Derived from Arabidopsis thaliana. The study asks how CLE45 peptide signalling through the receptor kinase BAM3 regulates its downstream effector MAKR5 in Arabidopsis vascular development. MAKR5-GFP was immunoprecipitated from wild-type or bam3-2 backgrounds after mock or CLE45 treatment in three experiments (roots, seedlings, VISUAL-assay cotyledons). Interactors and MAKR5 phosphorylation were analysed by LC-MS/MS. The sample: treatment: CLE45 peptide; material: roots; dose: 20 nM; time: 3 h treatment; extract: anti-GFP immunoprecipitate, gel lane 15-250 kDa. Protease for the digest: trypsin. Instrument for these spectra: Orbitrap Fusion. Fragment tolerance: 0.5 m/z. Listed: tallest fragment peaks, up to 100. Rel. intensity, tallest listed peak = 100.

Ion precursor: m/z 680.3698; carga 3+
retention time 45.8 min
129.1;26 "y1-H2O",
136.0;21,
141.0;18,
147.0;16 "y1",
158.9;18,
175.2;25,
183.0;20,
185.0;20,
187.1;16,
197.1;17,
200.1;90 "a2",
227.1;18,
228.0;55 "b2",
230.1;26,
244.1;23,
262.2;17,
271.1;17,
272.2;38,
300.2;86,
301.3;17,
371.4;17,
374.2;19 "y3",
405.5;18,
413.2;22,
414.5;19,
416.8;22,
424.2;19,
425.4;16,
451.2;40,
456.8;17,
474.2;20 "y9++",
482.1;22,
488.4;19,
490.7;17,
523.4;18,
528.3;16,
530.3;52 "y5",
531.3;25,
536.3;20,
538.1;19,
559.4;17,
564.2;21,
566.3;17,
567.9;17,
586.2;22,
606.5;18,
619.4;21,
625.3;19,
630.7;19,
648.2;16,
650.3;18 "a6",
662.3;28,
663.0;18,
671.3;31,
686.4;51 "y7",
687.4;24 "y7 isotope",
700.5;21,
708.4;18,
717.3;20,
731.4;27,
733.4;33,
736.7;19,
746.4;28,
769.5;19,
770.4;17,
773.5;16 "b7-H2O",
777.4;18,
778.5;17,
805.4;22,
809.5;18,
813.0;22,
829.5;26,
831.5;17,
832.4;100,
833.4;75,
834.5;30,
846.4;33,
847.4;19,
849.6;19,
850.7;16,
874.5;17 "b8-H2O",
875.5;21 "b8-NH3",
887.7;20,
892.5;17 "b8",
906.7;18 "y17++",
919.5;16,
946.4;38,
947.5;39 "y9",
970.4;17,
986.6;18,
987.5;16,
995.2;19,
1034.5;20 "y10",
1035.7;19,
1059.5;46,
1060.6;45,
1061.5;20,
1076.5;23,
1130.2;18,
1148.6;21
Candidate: NIIAEHITLSNM[+15.9949]GVGVNIK
ID confidence: 0.99
Mods: oxidation on M12
Calculated mass: 2038.0881 Da
Mass error: -0.3 ppm
Intensity explained: 21%
Observed mass: 2038.088 Da